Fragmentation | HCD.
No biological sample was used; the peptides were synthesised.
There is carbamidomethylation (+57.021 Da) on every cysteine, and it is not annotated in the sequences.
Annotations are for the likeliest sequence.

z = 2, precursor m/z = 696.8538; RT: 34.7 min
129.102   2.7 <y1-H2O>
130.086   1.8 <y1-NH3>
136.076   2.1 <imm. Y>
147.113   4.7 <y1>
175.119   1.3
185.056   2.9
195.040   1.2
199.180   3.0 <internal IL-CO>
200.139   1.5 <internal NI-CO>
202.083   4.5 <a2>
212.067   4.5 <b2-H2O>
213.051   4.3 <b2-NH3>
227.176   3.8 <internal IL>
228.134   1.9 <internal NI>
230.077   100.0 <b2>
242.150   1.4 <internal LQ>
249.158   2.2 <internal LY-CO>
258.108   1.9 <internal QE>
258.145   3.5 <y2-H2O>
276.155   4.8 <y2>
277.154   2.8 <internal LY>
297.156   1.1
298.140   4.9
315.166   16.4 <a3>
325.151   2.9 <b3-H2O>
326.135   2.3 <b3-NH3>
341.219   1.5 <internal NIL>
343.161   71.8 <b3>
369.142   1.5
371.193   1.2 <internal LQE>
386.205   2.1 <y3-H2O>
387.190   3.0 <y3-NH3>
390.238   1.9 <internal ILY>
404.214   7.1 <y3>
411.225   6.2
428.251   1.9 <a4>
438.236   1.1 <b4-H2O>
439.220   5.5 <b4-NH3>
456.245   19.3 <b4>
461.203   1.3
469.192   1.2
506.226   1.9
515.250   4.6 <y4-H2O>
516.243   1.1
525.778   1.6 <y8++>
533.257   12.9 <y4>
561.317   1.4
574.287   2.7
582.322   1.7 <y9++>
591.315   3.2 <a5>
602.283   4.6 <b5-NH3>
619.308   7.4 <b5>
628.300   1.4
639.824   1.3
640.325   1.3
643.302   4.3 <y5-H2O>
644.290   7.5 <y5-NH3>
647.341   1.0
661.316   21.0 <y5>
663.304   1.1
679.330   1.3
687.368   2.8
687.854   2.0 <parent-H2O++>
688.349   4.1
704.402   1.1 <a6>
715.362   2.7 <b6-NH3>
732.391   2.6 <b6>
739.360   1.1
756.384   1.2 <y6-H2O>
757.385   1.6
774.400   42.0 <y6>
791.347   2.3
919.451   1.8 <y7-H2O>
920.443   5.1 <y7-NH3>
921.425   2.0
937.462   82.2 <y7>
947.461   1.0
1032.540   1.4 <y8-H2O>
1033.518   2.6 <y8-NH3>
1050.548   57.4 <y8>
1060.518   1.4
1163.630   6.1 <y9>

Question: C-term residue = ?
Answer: K, that is, lysine.

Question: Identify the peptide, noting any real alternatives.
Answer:
- DNILYLQEQEK, 0.99

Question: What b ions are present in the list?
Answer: b2, b3, b4, b5 and b6.

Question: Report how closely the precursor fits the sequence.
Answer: The theoretical m/z is 696.8539, which gives an error of -0.2 ppm.

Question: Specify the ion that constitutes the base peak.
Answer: The ion b2 accounts for m/z 230.077: the first 2 residues (DN), charge 1+.

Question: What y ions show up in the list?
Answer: y1, y2, y3, y4, y5, y6, y7, y8 and y9.